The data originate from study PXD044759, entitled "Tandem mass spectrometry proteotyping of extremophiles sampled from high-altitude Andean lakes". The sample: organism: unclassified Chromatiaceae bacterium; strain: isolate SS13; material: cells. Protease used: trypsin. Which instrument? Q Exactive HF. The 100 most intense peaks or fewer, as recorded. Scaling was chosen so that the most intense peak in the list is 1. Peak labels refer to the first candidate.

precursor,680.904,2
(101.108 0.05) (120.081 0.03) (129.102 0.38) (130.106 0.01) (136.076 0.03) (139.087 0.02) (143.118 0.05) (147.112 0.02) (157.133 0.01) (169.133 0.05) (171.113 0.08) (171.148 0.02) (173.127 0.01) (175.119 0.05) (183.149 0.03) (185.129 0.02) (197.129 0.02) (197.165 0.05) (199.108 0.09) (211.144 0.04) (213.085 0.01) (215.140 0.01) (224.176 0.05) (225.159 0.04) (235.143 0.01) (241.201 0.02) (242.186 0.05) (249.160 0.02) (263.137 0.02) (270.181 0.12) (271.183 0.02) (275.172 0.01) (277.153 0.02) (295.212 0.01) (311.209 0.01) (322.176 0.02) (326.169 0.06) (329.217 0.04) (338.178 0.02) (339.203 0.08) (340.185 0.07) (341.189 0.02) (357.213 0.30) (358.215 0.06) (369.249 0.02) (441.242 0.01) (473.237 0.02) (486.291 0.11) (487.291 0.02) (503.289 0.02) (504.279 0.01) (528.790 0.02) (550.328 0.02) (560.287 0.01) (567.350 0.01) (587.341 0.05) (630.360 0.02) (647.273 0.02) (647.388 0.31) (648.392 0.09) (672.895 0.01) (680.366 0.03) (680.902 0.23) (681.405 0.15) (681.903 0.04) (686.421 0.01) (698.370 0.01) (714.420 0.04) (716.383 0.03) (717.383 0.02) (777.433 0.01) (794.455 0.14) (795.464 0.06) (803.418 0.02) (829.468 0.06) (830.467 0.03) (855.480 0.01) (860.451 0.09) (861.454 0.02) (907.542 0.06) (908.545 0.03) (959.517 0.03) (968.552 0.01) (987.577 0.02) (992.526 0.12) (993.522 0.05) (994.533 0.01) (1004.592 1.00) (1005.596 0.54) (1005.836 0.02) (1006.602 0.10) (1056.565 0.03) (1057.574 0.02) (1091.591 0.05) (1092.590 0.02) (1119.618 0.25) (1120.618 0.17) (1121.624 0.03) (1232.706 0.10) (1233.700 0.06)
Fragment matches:
y(1) +R: 175.119
y(5): 647.388
y(6) +F: 794.455
y(7) +L: 907.542
y(8) +P: 1004.592
y(9) +D: 1119.618
y(10) +L: 1232.706
b(2) +KL: 242.186
b(3) +D: 357.213
b(5) +PL: 567.350
b(6) +F: 714.420
y(5)-NH3: 630.360
y(6)-NH3: 777.433
b(2)-H2O: 224.176
b(2)-NH3: 225.159
b(3)-H2O: 339.203
b(3)-NH3: 340.185
b(5)-H2O^2: 275.172
a(1): 101.108
a(3): 329.217
a(6): 686.421
prec^2: 680.902
int(PV-CO): 169.133
int(PL-CO): 183.149
int(PV): 197.129
int(PL): 211.144
int(DP): 213.085
int(LY-CO): 249.160
int(LY): 277.153
int(LDP): 326.169
int(PLF): 358.215
int(DPLF): 473.237
imm. F: 120.081
imm. Y: 136.076
b(3)-NH3 13C: 341.189
y(5) 13C: 648.392
prec^2 13C: 681.405
prec^2 13C2: 681.903
y(6) 13C: 795.464
y(7) 13C: 908.545
y(8) 13C: 1005.596
y(8) 13C2: 1006.602
y(9) 13C: 1120.618
y(9) 13C2: 1121.624
y(10) 13C: 1233.700
Match: KLDPLFPVLYR
Reliability: high, 99%
Could also be: none close
PTMs: none | Formula: C67H105N15O15 | Theoretical neutral mass: 1359.7915 Da | Explained intensity: 69% | Backbone bonds with an ion: 7 of 10 | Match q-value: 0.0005 | Precursor neutral mass: 1359.793 Da | Order not fixed by the main ion series: P7-Y10